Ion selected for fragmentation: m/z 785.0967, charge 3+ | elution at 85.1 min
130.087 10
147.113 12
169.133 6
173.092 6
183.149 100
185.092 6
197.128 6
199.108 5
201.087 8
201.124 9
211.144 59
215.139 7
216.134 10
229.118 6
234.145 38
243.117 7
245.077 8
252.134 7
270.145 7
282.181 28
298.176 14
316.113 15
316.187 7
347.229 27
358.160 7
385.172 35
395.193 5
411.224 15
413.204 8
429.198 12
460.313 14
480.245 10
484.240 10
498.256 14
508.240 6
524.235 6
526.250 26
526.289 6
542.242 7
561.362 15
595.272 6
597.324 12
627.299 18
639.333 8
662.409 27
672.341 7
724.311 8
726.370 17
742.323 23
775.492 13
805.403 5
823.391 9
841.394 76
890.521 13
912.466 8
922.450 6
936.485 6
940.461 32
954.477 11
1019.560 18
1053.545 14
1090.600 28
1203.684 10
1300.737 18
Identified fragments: 130.087 [y1-NH3], 147.113 [y1], 169.133 [a2], 173.092 [TA internal], 183.149 [LP-CO internal], 197.128 [b2], 199.108 [PT internal], 201.087 [AE internal], 201.124 [LS internal], 211.144 [LP internal], 215.139 [IT internal], 216.134 [y2-H2O], 229.118 [DL internal], 234.145 [y2], 245.077 [ED internal], 252.134 [PTA-H2O internal], 270.145 [PTA internal], 282.181 [PLA internal], 298.176 [b3], 316.113 [AED internal], 316.187 [ITT internal], 347.229 [y3], 358.160 [DLE internal], 385.172 [PTAD internal], 411.224 [PLAE internal], 429.198 [ADLE internal], 460.313 [y4], 484.240 [b5], 498.256 [PTADL internal], 526.250 [PLAED internal], 561.362 [y5], 597.324 [b6], 627.299 [PTADLE internal], 639.333 [PLAEDI internal], 662.409 [y6], 726.370 [b7], 775.492 [y7], 823.391 [b8-H2O], 841.394 [b8], 890.521 [y8], 912.466 [a9], 922.450 [b9-H2O], 940.461 [b9], 1019.560 [y9], 1053.545 [b10], 1090.600 [y10], 1203.684 [y11], 1300.737 [y12]
Best candidate: VPTADLEDVLPLAEDITTILSK
Certainty: near certain
Formula: C105H177N23O37; Matched intensity: 87%; Species: Equus caballus; Residues the ladder does not order: V1-P2, A4-D5

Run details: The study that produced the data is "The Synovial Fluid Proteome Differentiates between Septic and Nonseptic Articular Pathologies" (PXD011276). The sample was sourced from Equus caballus. The study profiles the equine synovial fluid proteome to find protein markers that separate septic from non-septic joint disease, and osteoarthritis from osteochondrosis. Synovial fluid from clinically diagnosed horses and from healthy abattoir joints was compared by label-free quantitative proteomics. The runs here cover the healthy, osteoarthritis and osteochondrosis groups. Recorded for this sample: material: synovial fluid; health: osteochondrosis; extract: ProteoMiner low-abundance protein enrichment, on-bead tryptic digest. Proteolysis was carried out with trypsin. Data acquired on Q Exactive.